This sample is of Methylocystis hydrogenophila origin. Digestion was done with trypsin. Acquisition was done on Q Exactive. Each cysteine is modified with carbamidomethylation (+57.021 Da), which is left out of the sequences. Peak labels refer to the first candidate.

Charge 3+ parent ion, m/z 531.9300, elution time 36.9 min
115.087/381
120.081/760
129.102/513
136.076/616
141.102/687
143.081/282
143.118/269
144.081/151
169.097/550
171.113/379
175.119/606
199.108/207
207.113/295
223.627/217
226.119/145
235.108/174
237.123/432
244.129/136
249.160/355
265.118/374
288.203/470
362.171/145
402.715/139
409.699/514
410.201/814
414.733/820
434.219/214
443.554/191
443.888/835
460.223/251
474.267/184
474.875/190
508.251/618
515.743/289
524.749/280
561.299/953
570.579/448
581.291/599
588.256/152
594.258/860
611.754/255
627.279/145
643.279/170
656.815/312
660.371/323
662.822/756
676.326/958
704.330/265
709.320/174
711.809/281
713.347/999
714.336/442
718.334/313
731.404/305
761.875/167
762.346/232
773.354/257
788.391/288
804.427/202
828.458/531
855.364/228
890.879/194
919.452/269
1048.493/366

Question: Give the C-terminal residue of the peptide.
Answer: Arginine [R].

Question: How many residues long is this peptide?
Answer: It contains 14 residues.

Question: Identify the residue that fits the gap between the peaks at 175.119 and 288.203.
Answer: Spacing 113.084 -> leucine or isoleucine (L/I), residue mass 113.084.

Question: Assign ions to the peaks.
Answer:
- y1 +R, 175.119
- y2 +L, 288.203
- y4 +GE, 474.267
- y5 +S, 561.299
- y6 +D, 676.326
- y7 +K, 804.427
- y7^2+, 402.715
- y8 +D, 919.452
- y8^2+, 460.223
- y9 +E, 1048.493
- y9^2+, 524.749
- y10^2+ +I, 581.291
- y11^2+ +Y, 662.822
- y12^2+ +T, 713.347
- y13^2+ +P, 761.875
- y13^3+, 508.251
- b2 +AP, 169.097
- y9-H2O^2+, 515.743
- a2, 141.102
- int PTY, 362.171
- imm. Y, 136.076

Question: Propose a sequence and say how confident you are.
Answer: APTYIEDKDSGELR
Match confidence: 99%
Alternative assignments: -